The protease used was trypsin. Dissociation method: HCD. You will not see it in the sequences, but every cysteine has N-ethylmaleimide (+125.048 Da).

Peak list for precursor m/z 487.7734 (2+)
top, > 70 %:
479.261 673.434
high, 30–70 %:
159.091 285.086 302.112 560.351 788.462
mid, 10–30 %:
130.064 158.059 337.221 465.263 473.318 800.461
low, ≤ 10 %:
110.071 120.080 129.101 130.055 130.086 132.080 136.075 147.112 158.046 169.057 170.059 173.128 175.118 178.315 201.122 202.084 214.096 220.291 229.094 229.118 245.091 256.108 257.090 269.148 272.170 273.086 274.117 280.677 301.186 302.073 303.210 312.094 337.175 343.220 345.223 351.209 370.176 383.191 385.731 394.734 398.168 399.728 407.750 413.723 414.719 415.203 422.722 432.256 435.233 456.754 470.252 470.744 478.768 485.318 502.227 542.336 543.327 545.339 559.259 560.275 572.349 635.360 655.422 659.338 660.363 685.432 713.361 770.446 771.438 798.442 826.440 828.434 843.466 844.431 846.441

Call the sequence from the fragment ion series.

The uncharged mass of the precursor at m/z 487.7734 (2+) is 973.532 Da.

y series, C-terminal end first, starting from the mass of water plus a proton (19.018):
y1 147.112: +128.094 = K
y2 303.210: +156.098 = R
y4 473.318: +170.108 = a gap (could be A + V, or G + L/I, in either order)
y5 560.351: +87.033 = S
y6 673.434: +113.083 = L/I
y7 788.462: +115.028 = D
MH+ exceeds the last y ion by 186.08, corresponding to W

b fragments, read from the N-terminus, starting with one proton (1.007):
b2 302.112: +301.105 = a gap (could be D + W, in either order)
b4 502.227: +200.115 = a gap (could be L/I + S, or T + V, in either order)
b? 828.434: +326.207 = residues left unassigned
Final b -> MH+ less water: 128.09 = K

That gives WDLS[170.108]RK; these steps do not settle the rest. I and L are not distinguished.

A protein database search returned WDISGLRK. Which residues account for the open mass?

GL weighs 170.106, for the gap of 170.108.
The whole peptide comes to 973.535 Da, against 973.532 measured.

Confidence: 99%
Fragment matches: {"147.112": "y1 +K", "303.210": "y2 +R", "473.318": "y4 +GL", "560.351": "y5 +S", "280.677": "y5^2", "673.434": "y6 +I", "337.221": "y6^2", "788.462": "y7 +D", "394.734": "y7^2", "302.112": "b2 +WD", "502.227": "b4 +IS", "828.434": "b7 +GLR", "414.719": "b7^2", "129.101": "y1-18", "130.086": "y1-17", "542.336": "y5-18", "543.327": "y5-17", "655.422": "y6-18", "770.446": "y7-18", "771.438": "y7-17", "385.731": "y7-18^2", "274.117": "a2", "478.768": "parent-18^2", "479.261": "parent-17^2", "173.128": "int IS-28", "201.122": "int IS", "229.118": "int DI", "159.091": "imm(W)"}